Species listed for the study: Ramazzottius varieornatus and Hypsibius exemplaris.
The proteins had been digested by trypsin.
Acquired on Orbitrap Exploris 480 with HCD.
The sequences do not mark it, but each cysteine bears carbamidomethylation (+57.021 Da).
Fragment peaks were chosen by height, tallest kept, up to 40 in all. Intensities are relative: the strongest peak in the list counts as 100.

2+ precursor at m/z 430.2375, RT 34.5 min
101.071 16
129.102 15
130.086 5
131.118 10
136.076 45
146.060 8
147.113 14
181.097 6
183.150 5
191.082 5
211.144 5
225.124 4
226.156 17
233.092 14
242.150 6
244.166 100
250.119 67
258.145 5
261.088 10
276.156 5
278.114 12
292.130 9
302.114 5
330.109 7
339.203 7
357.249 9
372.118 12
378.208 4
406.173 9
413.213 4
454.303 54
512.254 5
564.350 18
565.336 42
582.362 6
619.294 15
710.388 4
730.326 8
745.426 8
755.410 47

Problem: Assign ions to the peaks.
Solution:
m/z 244.17: y2
m/z 250.12: a2
m/z 454.30: y4
m/z 136.08: imm(Y)
m/z 565.34: y5-NH3
m/z 226.16: y2-H2O
m/z 101.07: imm(Q)
m/z 129.10: y1-H2O
m/z 147.11: y1
m/z 278.11: b2
m/z 261.09: b2-NH3
m/z 406.17: b3
m/z 292.13: internal YQ
m/z 357.25: y3
m/z 745.43: y6
m/z 339.20: internal QPL
m/z 582.36: y5
m/z 130.09: y1-NH3
m/z 183.15: internal PL-CO
m/z 211.14: internal PL

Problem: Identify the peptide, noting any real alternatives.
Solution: NYQPLPK
P(correct): 0.99